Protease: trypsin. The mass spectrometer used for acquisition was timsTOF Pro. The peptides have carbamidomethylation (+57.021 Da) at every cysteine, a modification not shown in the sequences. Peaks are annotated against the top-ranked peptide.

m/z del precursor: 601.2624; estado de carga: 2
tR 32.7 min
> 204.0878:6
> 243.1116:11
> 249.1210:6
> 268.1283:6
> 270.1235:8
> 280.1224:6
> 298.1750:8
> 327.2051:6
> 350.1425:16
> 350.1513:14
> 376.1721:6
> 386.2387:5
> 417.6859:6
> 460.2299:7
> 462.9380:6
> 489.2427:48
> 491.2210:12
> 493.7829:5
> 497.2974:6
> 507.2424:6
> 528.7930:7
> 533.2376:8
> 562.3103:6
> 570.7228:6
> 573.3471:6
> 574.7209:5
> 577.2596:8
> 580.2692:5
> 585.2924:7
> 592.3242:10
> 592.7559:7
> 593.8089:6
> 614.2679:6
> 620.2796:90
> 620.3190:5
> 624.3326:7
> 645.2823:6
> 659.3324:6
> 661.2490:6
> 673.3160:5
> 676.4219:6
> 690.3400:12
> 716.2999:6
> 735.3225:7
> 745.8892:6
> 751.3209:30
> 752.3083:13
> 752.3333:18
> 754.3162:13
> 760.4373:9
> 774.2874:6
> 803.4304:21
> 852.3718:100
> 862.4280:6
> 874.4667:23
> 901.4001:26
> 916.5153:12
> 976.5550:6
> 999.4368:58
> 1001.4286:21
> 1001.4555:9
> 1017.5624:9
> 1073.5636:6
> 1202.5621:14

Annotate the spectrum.
489.2427 -> y4; 620.2796 -> y5 +M; 751.3209 -> y6 +M; 376.1721 -> y6 2+; 852.3718 -> y7 +T; 999.4368 -> y8 +F; 350.1513 -> b3 +AMF; 417.6859 -> y7-H2O 2+; 491.2210 -> y8-H2O 2+; 592.7559 -> precursor-NH3 2+; 249.1210 -> int(FT)

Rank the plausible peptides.
AMFTMMNEAR
Certainty: secure, 99%
Other contenders: -

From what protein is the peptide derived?
3-methylmercaptopropionyl-CoA dehydrogenase (BruAb2_0437, Q578S3), residues 287 to 296.

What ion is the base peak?
The signal at m/z 852.3718 is annotated y7: the last 7 residues (TMMNEAR), charge 1+.

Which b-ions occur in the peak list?
b3.

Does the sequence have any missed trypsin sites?
Missed sites: 0.